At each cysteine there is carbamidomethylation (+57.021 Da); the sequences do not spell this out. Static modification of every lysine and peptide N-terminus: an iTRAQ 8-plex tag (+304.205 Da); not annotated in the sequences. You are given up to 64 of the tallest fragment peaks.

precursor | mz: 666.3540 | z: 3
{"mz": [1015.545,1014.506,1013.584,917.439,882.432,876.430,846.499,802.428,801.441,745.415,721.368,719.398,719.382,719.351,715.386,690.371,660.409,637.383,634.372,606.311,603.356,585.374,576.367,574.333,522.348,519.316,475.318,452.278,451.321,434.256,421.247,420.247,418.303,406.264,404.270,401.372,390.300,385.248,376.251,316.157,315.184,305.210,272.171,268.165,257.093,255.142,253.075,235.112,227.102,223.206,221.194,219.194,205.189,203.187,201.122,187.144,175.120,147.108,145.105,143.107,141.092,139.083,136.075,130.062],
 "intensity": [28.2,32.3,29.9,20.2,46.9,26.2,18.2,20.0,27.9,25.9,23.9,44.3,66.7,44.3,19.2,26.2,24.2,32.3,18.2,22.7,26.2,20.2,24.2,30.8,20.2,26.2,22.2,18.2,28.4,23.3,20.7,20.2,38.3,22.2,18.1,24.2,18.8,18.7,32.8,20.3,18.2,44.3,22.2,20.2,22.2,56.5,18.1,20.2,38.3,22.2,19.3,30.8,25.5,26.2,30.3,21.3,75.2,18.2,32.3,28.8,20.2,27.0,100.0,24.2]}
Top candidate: IWDYTPGDCSILPR [99%]
Elemental formula: C83[13C]7H137N22[15N]O26S
Precursor mass error: +18.5 ppm
Share of listed intensity explained: 25%
Bond coverage: 8 of 13
Source protein: Sorbin and SH3 domain containing 1 (SORBS1, A0ABI7WUS8)
Protein positions: 760-773
Species: Felis catus
Precursor neutral mass: 1996.040 Da
Assigned peaks:
y1	175.120
y2	272.171
y5	585.374
y6	745.415
y8	917.439
y9	1014.506
b1	418.303
b3	719.398
y2-17	255.142
a1	390.300
immonium Y	136.075

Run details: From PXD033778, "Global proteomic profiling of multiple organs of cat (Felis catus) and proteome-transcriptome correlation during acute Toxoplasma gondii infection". The sample originates from Felis catus. Conditions of this sample: time: 7 days post-infection. The protease here was trypsin. MS instrument: TripleTOF 5600.